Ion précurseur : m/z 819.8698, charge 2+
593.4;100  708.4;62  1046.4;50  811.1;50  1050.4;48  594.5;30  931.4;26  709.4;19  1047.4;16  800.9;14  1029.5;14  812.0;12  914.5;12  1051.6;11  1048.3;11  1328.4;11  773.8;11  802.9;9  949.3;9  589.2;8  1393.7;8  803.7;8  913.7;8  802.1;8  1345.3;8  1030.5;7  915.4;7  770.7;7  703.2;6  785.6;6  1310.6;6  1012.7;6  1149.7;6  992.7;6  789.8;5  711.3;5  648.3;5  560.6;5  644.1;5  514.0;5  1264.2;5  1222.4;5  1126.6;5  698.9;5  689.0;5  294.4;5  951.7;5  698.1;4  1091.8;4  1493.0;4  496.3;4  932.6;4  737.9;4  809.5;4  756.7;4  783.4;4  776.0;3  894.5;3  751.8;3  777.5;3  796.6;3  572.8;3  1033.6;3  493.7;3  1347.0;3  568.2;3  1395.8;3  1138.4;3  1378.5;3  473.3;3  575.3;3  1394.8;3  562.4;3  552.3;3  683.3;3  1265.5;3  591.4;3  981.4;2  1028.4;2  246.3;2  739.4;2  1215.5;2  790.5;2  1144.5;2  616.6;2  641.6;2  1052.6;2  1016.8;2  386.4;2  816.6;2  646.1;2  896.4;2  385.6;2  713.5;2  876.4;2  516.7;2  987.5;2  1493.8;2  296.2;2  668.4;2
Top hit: MNEDVTQLDPSDFK
Probability: 0.99
Modifications: none
Explained intensity: 60%
Backbone bonds with an ion: 7 of 13
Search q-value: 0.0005
Source protein: Beta-glucosidase (SAMN02745229_00733, A0A1M5U735)
Location: 812-825
Taxon: Butyrivibrio fibrisolvens
Precursor neutral mass: 1637.725 Da
Stretches of unproven order: M1-N2, E3-D4, Q7-L8, S11-K14
Explained peaks:
y4: 496.3
y5: 593.4
y6: 708.4
y8: 949.3
y9: 1050.4
y10: 1149.7
y12: 1393.7
b5: 589.2
b8: 931.4
b9: 1046.4
b8-NH3: 914.5
b9-H2O: 1028.4
b9-NH3: 1029.5
b12-NH3: 1328.4
parent-H2O^2: 811.1
y5 iso1: 594.5
y6 iso1: 709.4
b8-NH3 iso1: 915.4
b9-NH3 iso1: 1030.5
b9 iso1: 1047.4
y9 iso1: 1051.6
y12 iso1: 1394.8

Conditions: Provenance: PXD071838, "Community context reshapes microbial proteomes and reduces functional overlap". The digest was prepared with trypsin. The experiment used CID for fragmentation. Expect fragment mass errors of up to 0.5 m/z.